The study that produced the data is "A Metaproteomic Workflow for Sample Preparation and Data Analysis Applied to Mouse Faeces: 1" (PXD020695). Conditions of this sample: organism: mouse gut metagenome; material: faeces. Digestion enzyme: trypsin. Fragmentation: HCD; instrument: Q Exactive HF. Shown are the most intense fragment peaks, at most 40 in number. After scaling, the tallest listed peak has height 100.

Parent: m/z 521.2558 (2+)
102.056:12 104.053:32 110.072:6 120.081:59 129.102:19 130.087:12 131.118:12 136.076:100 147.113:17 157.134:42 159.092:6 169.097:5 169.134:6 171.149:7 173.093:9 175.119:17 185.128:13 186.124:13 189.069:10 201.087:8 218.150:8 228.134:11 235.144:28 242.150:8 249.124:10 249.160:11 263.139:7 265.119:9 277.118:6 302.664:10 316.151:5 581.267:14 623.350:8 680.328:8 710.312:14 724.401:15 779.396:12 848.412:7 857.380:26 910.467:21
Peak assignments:
ion	m/z
y1+	175.119
y5+	623.350
y6+	724.401
y8+	910.467
b2+	189.069
E immonium	102.056
M immonium	104.053
F immonium	120.081
Best candidate: MGETSTLFR, 99%
Formula: C44H72N12O15S; Intensity explained: 27%; Cleavages seen: 5 of 8; Measured neutral mass: 1040.497 Da; Residues the ladder does not order: S5-F8